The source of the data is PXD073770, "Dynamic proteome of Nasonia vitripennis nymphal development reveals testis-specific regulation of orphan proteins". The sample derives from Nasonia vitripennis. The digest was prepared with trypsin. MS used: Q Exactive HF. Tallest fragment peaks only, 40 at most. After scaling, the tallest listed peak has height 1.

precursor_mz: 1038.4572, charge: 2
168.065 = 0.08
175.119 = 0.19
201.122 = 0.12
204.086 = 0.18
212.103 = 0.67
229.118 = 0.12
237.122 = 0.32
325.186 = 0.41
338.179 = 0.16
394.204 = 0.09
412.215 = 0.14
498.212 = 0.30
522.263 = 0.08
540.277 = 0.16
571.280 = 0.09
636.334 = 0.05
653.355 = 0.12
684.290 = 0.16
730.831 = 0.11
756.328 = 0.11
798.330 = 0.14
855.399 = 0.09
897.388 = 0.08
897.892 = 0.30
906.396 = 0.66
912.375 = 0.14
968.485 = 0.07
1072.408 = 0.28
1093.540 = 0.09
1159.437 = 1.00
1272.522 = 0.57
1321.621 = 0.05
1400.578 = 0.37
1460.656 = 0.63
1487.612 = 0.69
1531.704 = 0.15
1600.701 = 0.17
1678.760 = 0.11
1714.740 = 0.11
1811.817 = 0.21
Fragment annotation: 175.119 y1; 201.122 internal-LS; 212.103 internal-PN; 237.122 a2; 325.186 internal-PNL; 338.179 y2; 412.215 internal-PNLS; 498.212 y3; 540.277 internal-PNLSQ; 571.280 b5-H2O; 653.355 internal-PNLSQL; 684.290 y4; 798.330 y5; 897.388 y14-H2O++; 897.892 y14-NH3++; 906.396 y14++; 912.375 y6; 1072.408 y7; 1159.437 y8; 1272.522 y9; 1400.578 y10; 1487.612 y11; 1600.701 y12; 1714.740 y13
Leading candidate: TYPNLSQLSC[+57.0215]NNWC[+57.0215]YR (99%)
Theoretical neutral mass: 2074.8989 Da; Bond coverage: 14 of 15; Order not shown by the fragments: T1-Y2